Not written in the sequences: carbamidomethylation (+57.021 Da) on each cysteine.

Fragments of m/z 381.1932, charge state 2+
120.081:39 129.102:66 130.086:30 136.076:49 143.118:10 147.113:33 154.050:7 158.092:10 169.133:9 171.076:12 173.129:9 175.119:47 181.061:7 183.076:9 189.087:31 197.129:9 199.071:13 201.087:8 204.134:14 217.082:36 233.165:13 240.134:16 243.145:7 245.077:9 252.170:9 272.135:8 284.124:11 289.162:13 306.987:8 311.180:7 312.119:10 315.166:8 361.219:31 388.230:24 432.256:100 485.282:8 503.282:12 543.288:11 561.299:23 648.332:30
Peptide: [Acetyl]-ASEASVR
Confidence in the match: 0.99
PTMs: acetylation on the N-terminus; Elemental formula: C30H52N10O13; Precursor error: +0.4 ppm; Intensity explained: 35%; Bond coverage: 5 of 6; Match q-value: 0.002; Measured neutral mass: 760.372 Da
Annotated peaks: 175.12: y1 +R, 361.22: y3 +SV, 432.26: y4 +A, 561.30: y5 +E, 648.33: y6 +S, 201.09: b2 +[Acetyl]-AS, 158.09: y1-NH3, 543.29: y5-H2O, 183.08: b2-H2O, 312.12: b3-H2O

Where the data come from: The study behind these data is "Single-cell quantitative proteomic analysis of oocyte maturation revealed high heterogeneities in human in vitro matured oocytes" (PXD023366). The sample comes from Homo sapiens. Sample conditions: material: oocyte (single cell); time: metaphase II; treatment: in vivo maturation. Digestion of the proteins employed trypsin. Tandem mass spectra were obtained on Q Exactive HF by means of HCD fragmentation.